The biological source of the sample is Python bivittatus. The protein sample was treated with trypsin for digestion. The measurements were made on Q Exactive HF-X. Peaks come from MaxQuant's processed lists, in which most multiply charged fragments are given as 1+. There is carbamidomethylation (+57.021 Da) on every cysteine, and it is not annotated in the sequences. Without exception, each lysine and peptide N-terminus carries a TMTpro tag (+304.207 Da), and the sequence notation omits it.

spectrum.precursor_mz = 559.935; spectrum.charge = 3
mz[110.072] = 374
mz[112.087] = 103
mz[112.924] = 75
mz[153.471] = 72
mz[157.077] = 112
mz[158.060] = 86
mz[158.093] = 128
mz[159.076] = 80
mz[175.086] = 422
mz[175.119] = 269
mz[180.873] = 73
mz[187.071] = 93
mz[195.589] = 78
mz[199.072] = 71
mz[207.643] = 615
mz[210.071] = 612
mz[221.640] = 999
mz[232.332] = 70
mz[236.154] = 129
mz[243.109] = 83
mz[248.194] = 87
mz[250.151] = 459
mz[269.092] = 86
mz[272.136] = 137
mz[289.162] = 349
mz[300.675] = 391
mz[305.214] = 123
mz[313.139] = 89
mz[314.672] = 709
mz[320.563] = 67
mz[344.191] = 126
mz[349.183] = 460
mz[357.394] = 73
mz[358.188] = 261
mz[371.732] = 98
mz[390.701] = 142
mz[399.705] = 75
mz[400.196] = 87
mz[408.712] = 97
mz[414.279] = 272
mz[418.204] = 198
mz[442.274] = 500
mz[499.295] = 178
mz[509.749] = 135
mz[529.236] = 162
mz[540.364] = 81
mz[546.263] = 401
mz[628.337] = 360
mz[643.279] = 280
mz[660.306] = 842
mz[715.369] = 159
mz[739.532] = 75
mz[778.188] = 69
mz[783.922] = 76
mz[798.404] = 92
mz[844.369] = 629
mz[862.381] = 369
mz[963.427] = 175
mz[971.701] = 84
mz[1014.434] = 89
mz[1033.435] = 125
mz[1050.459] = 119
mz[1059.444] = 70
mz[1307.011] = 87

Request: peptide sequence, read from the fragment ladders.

For precursor m/z 559.935 and charge 3+: neutral mass 1676.783 Da.

Reading the y ions from the C-terminus, with water plus a proton (19.018) as the start:
y1 175.119: +156.101 = R
y2 289.162: +114.043 = N
y3 418.204: +129.042 = E
y4 546.263: +128.059 = Q
y5 660.306: +114.043 = N
y? 862.381: +202.075 = a gap (could be A + M, or D + S, in either order)
y? 963.427: +101.046 = T
y? 1050.459: +87.032 = S
Taking the last y ion from MH+ leaves 627.33 = a gap (could be H + W, after taking off the terminal +304.21, in either order)

The b series goes from the N-terminus, and its starting value is a proton (1.007):
b1 442.274: +441.267 = H with the terminal +304.21
b2 499.295: +57.021 = G
b3 628.337: +129.042 = E
b4 715.369: +87.032 = S

These steps get as far as HGEST(202.075 Da)NQENR, leaving the gaps open.

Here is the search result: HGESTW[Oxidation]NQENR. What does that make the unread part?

W[Oxidation] weighs 202.074, for the gap of 202.075.
Calculated mass 1676.783 Da; observed 1676.783 Da.

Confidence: 0.90
Labelled peaks: immonium H = 110.072, immonium R-NH3 = 112.087, y1-NH3 = 158.093, internal GE-CO = 159.076, y1 = 175.119, internal GE = 187.071, b1^2 = 221.640, internal NQ = 243.109, b2^2 = 250.151, y2-NH3 = 272.136, y2 = 289.162, tag ion = 305.214, b3^2 = 314.672, b4-H2O^2 = 349.183, b4^2 = 358.188, b5-H2O^2 = 399.705, y3-H2O = 400.196, b5^2 = 408.712, a1 = 414.279, y3 = 418.204, b1 = 442.274, b2 = 499.295, b6^2 = 509.749, y4-NH3 = 529.236, y4 = 546.263, b3 = 628.337, y5-NH3 = 643.279, y5 = 660.306, b4 = 715.369, b5-H2O = 798.404, y6-H2O = 844.369, y6 = 862.381, y7 = 963.427, y8-NH3 = 1033.435, y8 = 1050.459